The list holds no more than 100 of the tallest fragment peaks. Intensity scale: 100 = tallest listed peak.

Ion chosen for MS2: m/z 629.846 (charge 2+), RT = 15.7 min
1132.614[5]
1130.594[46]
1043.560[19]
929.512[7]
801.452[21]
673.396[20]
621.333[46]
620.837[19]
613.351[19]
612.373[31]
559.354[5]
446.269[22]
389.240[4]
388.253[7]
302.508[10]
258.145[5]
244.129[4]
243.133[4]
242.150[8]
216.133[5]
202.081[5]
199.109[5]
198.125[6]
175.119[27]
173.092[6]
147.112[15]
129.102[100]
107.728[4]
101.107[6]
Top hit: KSNQQNLGTIR (secure)
Calculated mass: 1257.6789 Da
Cleavages seen: 8 of 10
Taxon: Nasonia vitripennis
Stretches of unproven order: G8-I10
Matched peaks: 101.107 -> a1, 175.119 -> y1, 198.125 -> b2-H2O, 199.109 -> b2-NH3, 202.081 -> internal-SN, 216.133 -> b2, 446.269 -> y4, 559.354 -> y5, 620.837 -> parent-H2O(2+), 621.333 -> parent-NH3(2+), 673.396 -> y6, 801.452 -> y7, 929.512 -> y8, 1043.560 -> y9, 1130.594 -> y10

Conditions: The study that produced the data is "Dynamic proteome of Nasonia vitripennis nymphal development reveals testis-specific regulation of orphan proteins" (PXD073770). Organism(s): Nasonia vitripennis. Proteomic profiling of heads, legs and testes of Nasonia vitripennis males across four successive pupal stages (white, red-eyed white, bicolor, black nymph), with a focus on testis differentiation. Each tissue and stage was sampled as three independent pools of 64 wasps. Enzyme used for proteolysis: trypsin. Spectrometer: Q Exactive HF.